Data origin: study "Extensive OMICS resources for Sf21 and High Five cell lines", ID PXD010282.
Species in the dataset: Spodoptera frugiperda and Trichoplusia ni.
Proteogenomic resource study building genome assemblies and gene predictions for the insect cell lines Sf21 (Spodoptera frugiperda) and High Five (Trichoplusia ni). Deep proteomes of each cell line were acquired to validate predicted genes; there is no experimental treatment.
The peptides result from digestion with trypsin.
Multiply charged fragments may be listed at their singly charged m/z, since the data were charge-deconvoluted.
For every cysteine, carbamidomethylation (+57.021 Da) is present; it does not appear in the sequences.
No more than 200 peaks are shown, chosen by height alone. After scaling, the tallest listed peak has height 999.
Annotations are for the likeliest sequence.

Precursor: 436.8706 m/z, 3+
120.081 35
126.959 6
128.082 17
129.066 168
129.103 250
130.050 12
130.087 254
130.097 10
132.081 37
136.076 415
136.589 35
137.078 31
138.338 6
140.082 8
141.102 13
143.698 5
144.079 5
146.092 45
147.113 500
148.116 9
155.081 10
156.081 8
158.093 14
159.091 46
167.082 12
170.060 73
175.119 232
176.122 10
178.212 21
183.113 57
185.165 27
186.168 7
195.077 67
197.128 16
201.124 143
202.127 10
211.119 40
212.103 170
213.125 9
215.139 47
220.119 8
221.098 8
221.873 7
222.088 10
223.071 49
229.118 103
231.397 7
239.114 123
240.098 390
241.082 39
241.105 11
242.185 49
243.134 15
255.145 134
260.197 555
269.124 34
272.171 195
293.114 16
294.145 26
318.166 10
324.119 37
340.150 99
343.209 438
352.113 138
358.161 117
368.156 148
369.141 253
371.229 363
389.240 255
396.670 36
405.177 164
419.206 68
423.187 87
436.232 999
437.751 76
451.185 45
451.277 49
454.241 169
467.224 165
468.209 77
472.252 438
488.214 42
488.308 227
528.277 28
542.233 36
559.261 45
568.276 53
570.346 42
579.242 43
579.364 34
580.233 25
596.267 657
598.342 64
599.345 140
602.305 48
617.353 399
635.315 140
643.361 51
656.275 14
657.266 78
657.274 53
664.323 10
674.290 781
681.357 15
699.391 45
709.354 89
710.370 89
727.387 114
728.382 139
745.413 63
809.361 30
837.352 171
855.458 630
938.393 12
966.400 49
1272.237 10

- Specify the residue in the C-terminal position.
  R, arginine.

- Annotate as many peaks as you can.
  136.076 Y immonium
136.589 y2(2+)
137.078 Y immonium 13C
158.093 y1-NH3
159.091 W immonium
175.119 y1
176.122 y1 13C
221.098 b3-NH3(2+)
255.145 y2-NH3
272.171 y2
343.209 y3
454.241 y4-H2O
472.252 y4
488.214 int(RDTD)
542.233 b4-NH3
559.261 b4
635.315 y5
656.275 b5-H2O
657.266 b5-NH3
674.290 b5
809.361 a6
837.352 b6
966.400 b7

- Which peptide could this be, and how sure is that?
  WRDTDYEAPR
Probability correct: 99%
Next best: none

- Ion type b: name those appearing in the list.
  b4, b5, b6 and b7.

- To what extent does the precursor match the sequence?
  Calc. m/z 436.8704, error +0.4 ppm.